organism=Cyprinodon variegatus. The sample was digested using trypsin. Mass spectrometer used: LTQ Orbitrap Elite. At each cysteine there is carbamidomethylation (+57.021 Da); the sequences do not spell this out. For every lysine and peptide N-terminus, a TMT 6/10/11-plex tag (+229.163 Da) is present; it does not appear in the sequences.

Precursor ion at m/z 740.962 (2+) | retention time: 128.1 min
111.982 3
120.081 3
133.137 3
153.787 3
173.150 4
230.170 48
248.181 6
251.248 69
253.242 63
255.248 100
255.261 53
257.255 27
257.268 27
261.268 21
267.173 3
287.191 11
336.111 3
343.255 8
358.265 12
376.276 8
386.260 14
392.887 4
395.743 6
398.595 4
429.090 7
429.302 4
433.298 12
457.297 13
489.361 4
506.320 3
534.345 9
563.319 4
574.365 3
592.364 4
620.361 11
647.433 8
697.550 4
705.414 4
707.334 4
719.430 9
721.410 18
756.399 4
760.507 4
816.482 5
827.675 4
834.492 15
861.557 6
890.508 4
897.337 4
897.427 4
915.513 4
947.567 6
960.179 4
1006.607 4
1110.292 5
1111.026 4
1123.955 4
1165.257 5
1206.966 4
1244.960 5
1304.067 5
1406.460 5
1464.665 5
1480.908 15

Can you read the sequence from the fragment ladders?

Precursor at m/z 740.962 and 2+, hence neutral mass 1479.909 Da.

y series, read from the C-terminus, beginning at water plus a proton (19.018):
y1 376.276: +357.258 = K(+229.16)
y2 433.298: +57.022 = G
y3 534.345: +101.047 = T
y4 647.433: +113.088 = L/I
y5 760.507: +113.074 = L/I
y6 861.557: +101.050 = T
Last y ion to whole peptide (MH+): 619.36 = an unresolved gap

Stepping through the b ions from the N-terminus, beginning from a proton (1.007):
b1 287.191: +286.184 = G with the terminal +229.16
b2 386.260: +99.069 = V
b3 457.297: +71.037 = A
b4 620.361: +163.064 = Y
b5 721.410: +101.049 = T
b6 834.492: +113.082 = L/I
b7 947.567: +113.075 = L/I
What remains between the final b ion and the whole peptide (MH+, less water)? 515.34 = an unresolved gap

Answer: the peptide is GVAYTLLTGK, with calculated mass 1479.907 Da. Note that the steps do not separate L from I.

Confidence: very high, 99%
Annotated peaks:
* 230.170 = whole tag
* 287.191 = b1
* 358.265 = a2
* 376.276 = y1
* 386.260 = b2
* 429.302 = a3
* 433.298 = y2
* 457.297 = b3
* 534.345 = y3
* 592.364 = a4
* 620.361 = b4
* 647.433 = y4
* 721.410 = b5
* 760.507 = y5
* 816.482 = b6-H2O
* 834.492 = b6
* 861.557 = y6
* 947.567 = b7
* 1006.607 = y7-H2O
* 1480.908 = precursor